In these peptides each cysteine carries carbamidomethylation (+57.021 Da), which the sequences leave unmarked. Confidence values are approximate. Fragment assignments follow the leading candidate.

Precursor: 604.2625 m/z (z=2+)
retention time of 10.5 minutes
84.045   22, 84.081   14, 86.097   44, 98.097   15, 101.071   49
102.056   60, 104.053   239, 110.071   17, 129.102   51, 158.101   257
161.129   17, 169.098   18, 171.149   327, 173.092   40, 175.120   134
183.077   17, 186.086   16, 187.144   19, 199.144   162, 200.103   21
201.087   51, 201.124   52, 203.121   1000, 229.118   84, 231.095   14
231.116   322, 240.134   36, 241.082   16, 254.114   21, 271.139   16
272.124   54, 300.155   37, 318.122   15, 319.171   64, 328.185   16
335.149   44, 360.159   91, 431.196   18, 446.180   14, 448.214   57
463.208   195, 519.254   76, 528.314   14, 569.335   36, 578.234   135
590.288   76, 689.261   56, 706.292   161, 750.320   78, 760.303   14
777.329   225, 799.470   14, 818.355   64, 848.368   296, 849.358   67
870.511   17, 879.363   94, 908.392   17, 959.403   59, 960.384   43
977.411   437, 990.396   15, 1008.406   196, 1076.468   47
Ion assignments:
175.120	y1 +R
335.149	y2 +C
463.208	y3 +Q
578.234	y4 +D
706.292	y5 +Q
777.329	y6 +A
848.368	y7 +A
977.411	y8 +E
231.116	b2 +MV
360.159	b3 +E
431.196	b4 +A
318.122	y2-17
446.180	y3-17
689.261	y5-17
760.303	y6-17
959.403	y8-18
960.384	y8-17
203.121	a2
173.092	internal EA-28
183.077	internal EA-18
200.103	internal AQ
201.087	internal EA
201.124	internal VE-28
229.118	internal VE
254.114	internal EAA-18
271.139	internal AAQ
272.124	internal EAA
300.155	internal VEA
84.045	E-18 immonium
101.071	Q immonium
102.056	E immonium
104.053	M immonium
Top hit: MVEAAQDQCR (confidence 0.99)
Modified residues: only the fixed ones
Calculated monoisotopic mass: 1206.5121 Da
Precursor error: -1.4 ppm
Backbone bonds with an ion: 8 of 9
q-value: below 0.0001
Protein: Lipoprotein (MXAN_6922, Q1CX37)
Protein positions: 39-48
Organism: Myxococcus xanthus
Likely interfering peptide: VVEECAAESGR [z=2] - b2 199.144, y3 319.171, b3 328.185, y4 448.214, y5 519.254, y6 590.288, y7 750.320, y8 879.363, y9 1008.406

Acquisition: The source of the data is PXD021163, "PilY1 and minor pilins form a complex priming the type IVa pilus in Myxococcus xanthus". Source organism: Myxococcus xanthus DK 1622. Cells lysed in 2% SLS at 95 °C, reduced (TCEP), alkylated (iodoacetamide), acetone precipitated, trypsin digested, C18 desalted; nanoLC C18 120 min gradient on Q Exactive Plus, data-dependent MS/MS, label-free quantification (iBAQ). Sample details: strain: DK1622 derivative. The proteins had been digested by trypsin.